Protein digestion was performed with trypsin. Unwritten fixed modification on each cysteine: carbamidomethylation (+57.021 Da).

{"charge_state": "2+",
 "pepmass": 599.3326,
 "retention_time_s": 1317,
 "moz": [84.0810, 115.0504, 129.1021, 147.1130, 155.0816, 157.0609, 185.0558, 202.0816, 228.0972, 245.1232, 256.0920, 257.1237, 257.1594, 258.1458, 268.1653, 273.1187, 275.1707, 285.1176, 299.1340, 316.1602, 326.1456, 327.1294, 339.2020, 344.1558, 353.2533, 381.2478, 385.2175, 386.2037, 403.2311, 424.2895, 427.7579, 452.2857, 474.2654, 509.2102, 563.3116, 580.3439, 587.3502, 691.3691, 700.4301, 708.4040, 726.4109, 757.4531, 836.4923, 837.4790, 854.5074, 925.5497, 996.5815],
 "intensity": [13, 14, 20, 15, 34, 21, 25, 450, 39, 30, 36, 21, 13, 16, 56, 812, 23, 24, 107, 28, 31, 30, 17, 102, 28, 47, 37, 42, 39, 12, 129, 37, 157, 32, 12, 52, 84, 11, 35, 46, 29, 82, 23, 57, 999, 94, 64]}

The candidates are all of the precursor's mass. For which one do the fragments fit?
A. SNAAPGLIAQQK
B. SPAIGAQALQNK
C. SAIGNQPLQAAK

(A)
Totals of matched b and y ions: 14 for A, 1 for B and 1 for C.

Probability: 99%
Fragment matches: 147.1130 (y1), 275.1707 (y2), 403.2311 (y3), 474.2654 (y4), 587.3502 (y5), 700.4301 (y6), 757.4531 (y7), 854.5074 (y8), 427.7579 (y8²⁺), 925.5497 (y9), 996.5815 (y10), 202.0816 (b2), 273.1187 (b3), 344.1558 (b4), 129.1021 (y1-H2O), 257.1594 (y2-H2O), 258.1458 (y2-NH3), 385.2175 (y3-H2O), 386.2037 (y3-NH3), 837.4790 (y8-NH3), 185.0558 (b2-NH3), 256.0920 (b3-NH3), 326.1456 (b4-H2O), 327.1294 (b4-NH3), 245.1232 (a3), 316.1602 (a4), 155.0816 (int. PG), 257.1237 (int. QQ), 268.1653 (int. PGL), 339.2020 (int. APGL), 381.2478 (int. PGLI), 452.2857 (int. PGLIA), 580.3439 (int. PGLIAQ), 84.0810 (K-NH3 immonium)